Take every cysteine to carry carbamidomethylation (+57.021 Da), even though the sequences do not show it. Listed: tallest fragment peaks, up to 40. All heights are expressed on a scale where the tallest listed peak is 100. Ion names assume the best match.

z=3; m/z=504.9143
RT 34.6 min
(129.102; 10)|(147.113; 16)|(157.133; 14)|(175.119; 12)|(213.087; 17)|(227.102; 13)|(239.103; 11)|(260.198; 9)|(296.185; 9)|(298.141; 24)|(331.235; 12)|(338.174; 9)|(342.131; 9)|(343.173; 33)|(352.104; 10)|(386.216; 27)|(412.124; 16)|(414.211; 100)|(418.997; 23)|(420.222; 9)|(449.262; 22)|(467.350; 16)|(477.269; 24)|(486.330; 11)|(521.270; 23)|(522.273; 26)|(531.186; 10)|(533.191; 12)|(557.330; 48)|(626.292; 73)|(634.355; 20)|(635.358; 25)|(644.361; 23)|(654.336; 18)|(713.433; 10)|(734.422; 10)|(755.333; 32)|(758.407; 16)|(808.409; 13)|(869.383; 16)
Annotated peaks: y1-H2O (129.102) | y1 (147.113) | int(PD) (213.087) | int(PE) (227.102) | y2 (260.198) | int(EAP) (298.141) | y3 (331.235) | int(PDE) (342.131) | b3 (343.173) | a4 (386.216) | b4 (414.211) | y5 (557.330) | b6 (626.292) | y6 (644.361) | b7 (755.333) | y7 (758.407) | b8 (869.383)
Call: RGEAPDENSPEAIK (99%)
Mods: none
Calculated monoisotopic mass: 1511.7216 Da
Error: -0.3 ppm
Intensity explained: 57%
Bonds covered: 9 of 13
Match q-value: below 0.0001
Protein: Methionine synthase (metH, O33259)
Precursor neutral mass: 1511.721 Da

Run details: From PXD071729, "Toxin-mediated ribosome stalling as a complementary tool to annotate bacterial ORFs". Species of origin: Mycobacterium tuberculosis H37Rv. Digestion: trypsin. Recorded on Orbitrap Eclipse.